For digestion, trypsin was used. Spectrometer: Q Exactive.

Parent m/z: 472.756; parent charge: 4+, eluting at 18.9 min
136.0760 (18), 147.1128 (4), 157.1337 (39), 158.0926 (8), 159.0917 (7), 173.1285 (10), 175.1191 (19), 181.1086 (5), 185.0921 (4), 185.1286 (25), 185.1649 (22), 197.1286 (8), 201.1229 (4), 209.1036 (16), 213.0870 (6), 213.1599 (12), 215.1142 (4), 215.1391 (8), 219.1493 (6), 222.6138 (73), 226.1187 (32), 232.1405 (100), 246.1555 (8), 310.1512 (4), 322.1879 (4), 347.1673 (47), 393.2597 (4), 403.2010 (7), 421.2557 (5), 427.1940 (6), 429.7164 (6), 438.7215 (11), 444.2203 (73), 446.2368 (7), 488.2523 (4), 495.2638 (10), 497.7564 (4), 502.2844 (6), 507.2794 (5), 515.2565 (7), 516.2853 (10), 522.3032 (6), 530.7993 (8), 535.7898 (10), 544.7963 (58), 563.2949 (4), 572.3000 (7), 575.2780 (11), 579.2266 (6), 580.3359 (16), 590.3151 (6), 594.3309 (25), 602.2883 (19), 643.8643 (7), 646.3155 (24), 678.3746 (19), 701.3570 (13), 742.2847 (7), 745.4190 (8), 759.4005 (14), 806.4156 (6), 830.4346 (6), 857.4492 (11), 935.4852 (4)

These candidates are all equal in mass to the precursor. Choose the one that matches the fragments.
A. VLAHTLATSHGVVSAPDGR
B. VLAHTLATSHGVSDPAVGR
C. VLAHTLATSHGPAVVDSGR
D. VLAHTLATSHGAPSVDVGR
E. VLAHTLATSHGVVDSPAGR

Choice A, VLAHTLATSHGVVSAPDGR. Matches among the b and y ions: 17 for A, 11 for B, 10 for C, 10 for D and 13 for E.

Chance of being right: 0.99
Marked peaks: [(157.1337, "LA-CO internal"), (158.0926, "y1-NH3"), (175.1191, "y1"), (181.1086, "AH-CO internal"), (185.0921, "PD-CO internal"), (185.1286, "LA internal"), (185.1649, "a2"), (197.1286, "TL-H2O internal"), (209.1036, "AH internal"), (213.0870, "PD internal"), (213.1599, "b2"), (215.1142, "y2-NH3"), (215.1391, "TL internal"), (222.6138, "y4(2+)"), (232.1405, "y2"), (310.1512, "AHT internal"), (322.1879, "LAH internal"), (347.1673, "y3"), (393.2597, "a4"), (421.2557, "b4"), (427.1940, "y4-NH3"), (444.2203, "y4"), (497.7564, "y10(2+)"), (507.2794, "b10-H2O(2+)"), (515.2565, "y5"), (516.2853, "b10(2+)"), (522.3032, "b5"), (535.7898, "b11-H2O(2+)"), (544.7963, "b11(2+)"), (594.3309, "b12(2+)"), (602.2883, "y6"), (643.8643, "b13(2+)"), (678.3746, "b14-H2O(2+)"), (701.3570, "y7"), (857.4492, "y9")]